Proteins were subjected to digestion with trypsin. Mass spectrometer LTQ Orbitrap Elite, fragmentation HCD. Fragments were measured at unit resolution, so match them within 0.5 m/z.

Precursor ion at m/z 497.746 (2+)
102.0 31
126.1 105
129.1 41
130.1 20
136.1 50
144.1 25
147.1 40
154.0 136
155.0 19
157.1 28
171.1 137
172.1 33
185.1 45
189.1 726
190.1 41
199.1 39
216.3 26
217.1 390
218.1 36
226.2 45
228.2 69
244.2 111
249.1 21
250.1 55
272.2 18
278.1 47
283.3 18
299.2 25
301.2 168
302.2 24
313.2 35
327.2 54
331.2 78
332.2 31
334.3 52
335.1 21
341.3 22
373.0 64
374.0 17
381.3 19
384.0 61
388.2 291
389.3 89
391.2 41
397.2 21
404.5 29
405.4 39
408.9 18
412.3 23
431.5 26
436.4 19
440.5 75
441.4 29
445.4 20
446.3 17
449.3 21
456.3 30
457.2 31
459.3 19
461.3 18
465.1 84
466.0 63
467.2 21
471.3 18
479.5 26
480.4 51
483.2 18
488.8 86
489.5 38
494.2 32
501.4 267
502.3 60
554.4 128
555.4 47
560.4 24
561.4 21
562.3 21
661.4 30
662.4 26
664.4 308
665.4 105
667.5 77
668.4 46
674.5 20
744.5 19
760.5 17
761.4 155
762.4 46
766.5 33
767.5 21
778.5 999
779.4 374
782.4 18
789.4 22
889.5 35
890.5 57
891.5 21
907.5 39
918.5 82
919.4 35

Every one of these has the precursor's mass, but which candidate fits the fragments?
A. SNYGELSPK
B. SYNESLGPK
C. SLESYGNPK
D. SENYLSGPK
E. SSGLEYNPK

Candidate D, SENYLSGPK. How many b and y ions match? 6 for A, 8 for B, 4 for C, 11 for D and 3 for E.

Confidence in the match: very strong, 99%
Marked peaks: 147.1 [y1]; 244.2 [y2]; 301.2 [y3]; 388.2 [y4]; 501.4 [y5]; 664.4 [y6]; 778.5 [y7]; 907.5 [y8]; 217.1 [b2]; 331.2 [b3]; 494.2 [b4]; 129.1 [y1-H2O]; 226.2 [y2-H2O]; 760.5 [y7-H2O]; 761.4 [y7-NH3]; 889.5 [y8-H2O]; 890.5 [y8-NH3]; 199.1 [b2-H2O]; 313.2 [b3-H2O]; 189.1 [a2]; 488.8 [precursor-H2O^2+]; 136.1 [Y immonium]; 389.3 [y4 iso1]; 502.3 [y5 iso1]; 665.4 [y6 iso1]; 762.4 [y7-NH3 iso1]; 779.4 [y7 iso1]; 891.5 [y8-NH3 iso1]